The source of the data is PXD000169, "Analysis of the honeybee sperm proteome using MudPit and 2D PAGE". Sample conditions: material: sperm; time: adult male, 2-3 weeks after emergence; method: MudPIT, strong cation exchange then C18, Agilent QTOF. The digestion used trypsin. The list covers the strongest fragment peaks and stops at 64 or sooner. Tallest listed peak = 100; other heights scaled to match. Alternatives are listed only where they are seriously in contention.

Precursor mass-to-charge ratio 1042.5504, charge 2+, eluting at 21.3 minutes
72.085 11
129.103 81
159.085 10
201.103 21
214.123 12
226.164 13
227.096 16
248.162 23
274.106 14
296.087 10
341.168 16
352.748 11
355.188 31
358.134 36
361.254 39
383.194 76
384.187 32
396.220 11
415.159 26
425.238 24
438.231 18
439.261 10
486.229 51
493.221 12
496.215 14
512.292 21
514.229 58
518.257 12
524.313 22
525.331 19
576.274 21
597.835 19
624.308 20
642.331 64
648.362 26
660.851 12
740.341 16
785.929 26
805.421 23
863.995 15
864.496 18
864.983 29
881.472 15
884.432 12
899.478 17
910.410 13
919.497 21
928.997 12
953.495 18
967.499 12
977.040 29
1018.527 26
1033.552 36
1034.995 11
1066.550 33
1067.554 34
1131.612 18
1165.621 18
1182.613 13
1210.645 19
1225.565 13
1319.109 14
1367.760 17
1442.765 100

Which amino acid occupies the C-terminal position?
Lysine [K].

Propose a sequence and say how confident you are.
#1 MPEGVKPDVLVGSGELDLTK (0.99)

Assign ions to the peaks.
* 1442.765 = y14
* 129.103 = y1-18
* 383.194 = PEGV internal
* 642.331 = b6
* 514.229 = b5
* 486.229 = a5
* 361.254 = y3
* 358.134 = b3
* 1033.552 = p-18^2+
* 1067.554 = b10 M+1
* 1066.550 = b10
* 864.983 = y17^2+ M+2
* 977.040 = y19^2+
* 415.159 = b4
* 785.929 = y15^2+
* 1018.527 = y10
* 425.238 = PDVL internal
* 248.162 = y2
* 524.313 = PDVLV internal
* 201.103 = a2
* 919.497 = y9
* 624.308 = b6-18
* 864.496 = y17^2+ M+1
* 953.495 = b9
* 1131.612 = y11
* 1165.621 = b11
* 863.995 = y17^2+
* 496.215 = b5-18
* 274.106 = SGE internal

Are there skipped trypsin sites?
No, none.

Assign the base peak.
Identity of m/z 1442.765: y14 - the last 14 residues (PDVLVGSGELDLTK), charge 1+.

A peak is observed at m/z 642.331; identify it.
m/z 642.331 is identified as b6, representing the first 6 residues (MPEGVK), charge 1+.

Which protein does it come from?
Uncharacterized protein LOC102655422 (LOC102655422, A0A7M7SS01), residues 138 to 157.